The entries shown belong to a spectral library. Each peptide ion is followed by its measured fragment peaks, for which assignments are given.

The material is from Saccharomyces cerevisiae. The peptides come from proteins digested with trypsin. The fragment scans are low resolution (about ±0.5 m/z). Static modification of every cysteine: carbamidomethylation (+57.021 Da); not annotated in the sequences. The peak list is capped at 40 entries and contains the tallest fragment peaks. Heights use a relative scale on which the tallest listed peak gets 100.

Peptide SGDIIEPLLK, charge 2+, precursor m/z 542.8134
899.57: 11
827.49: 6
826.59: 7 = y7+ isotope
825.58: 17 = y7+
823.51: 5
821.50: 8
787.48: 5
786.48: 31
714.50: 11
713.50: 50 = y6+ isotope
712.50: 100 = y6+
682.36: 8
674.40: 5
673.40: 18
600.42: 6 = y5+ isotope
599.41: 55 = y5+
597.33: 6 = b6-H2O+
582.41: 10
581.40: 19 = y5-H2O+
566.40: 5
562.36: 6
534.83: 11
471.38: 19 = y4+ isotope
470.37: 50 = y4+
440.29: 6
436.30: 7
413.82: 9
373.21: 19 = b4+
368.28: 5
346.22: 5
345.22: 20 = a4+
327.21: 8
325.27: 7
300.21: 5 = y5++
276.21: 9
273.22: 5
272.22: 6
260.24: 5 = y2+
260.13: 59 = b3+
249.14: 5
Certainty: firm

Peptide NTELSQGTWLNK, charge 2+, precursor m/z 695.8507
1052.55: 3
1047.60: 2 = y9+ isotope
1046.60: 8 = y9+
955.50: 3
946.48: 3
934.52: 4 = y8+ isotope
933.51: 17 = y8+
847.48: 7
846.48: 6 = y7+
829.46: 4 = y7-NH3+
730.38: 3 = b7+
719.43: 5 = y6+ isotope
718.42: 13 = y6+
687.88: 5
687.38: 10
686.89: 5 = precursor-H2O++
678.37: 3
656.32: 3
655.34: 6 = b6-H2O+
606.34: 4
588.35: 3 = y10++
576.83: 3
576.33: 14
575.83: 45
575.33: 100
560.36: 7 = y4+
545.30: 2 = b5+
544.31: 4
527.30: 9 = b5-H2O+
526.80: 12
524.32: 3
478.28: 5
458.26: 7 = b4+
374.28: 4 = y3+
345.18: 9 = b3+
327.17: 4 = b3-H2O+
261.20: 6 = y2+
243.18: 3 = y2-H2O+
216.14: 4 = b2+
215.18: 2
Certainty: firm

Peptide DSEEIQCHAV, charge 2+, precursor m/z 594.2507
985.47: 18 = y8+
857.43: 30 = y7+ isotope
856.43: 68 = y7+
839.41: 9 = y7-NH3+
838.42: 9 = y7-H2O+
749.47: 12
729.39: 14
728.39: 30 = y6+ isotope
727.39: 100 = y6+
616.31: 9
615.31: 26 = y5+ isotope
614.31: 88 = y5+
612.42: 21
610.31: 11
598.28: 9 = y5-NH3+ isotope
597.28: 42 = y5-NH3+
596.30: 28 = y5-H2O+
587.33: 15
586.83: 37
585.78: 11
578.27: 11
576.78: 11
574.27: 14 = b5+
550.28: 9
543.32: 13
499.34: 26
493.26: 9 = y8++
487.25: 13 = y4+ isotope
486.25: 56 = y4+
481.31: 9
480.81: 56
462.19: 13 = b4+ isotope
461.19: 57 = b4+
443.18: 21 = b4-H2O+
375.27: 9
369.17: 9
332.15: 15 = b3+
326.22: 22 = y3+
314.14: 26 = b3-H2O+
259.13: 11
Certainty: firm

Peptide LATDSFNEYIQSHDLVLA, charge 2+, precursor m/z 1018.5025
1158.65: 15 = y10+
1010.03: 10
1009.54: 8 = precursor-H2O++
975.02: 39
974.52: 31
974.02: 69 = b17++
960.52: 9
938.98: 10
926.98: 9
918.98: 14
918.48: 51
917.97: 46
917.48: 100 = b16++ or y16-H2O++
909.95: 11
909.47: 8
908.47: 11
903.98: 11
882.50: 11 = y8+
878.43: 12 = b8+
868.94: 19
868.45: 15
867.94: 36 = b15++
862.41: 8
861.94: 16
859.44: 8
854.94: 17
844.93: 9
826.42: 9
811.41: 16 = b14++
754.45: 16 = y7+
749.39: 17 = b7+
732.37: 16 = b7-NH3+
725.86: 9
667.41: 14 = y6+
617.33: 9 = b6-H2O+
530.36: 12 = y5+
488.27: 23 = b5+
470.26: 12 = b5-H2O+
433.21: 9
401.25: 12 = b4+
Certainty: firm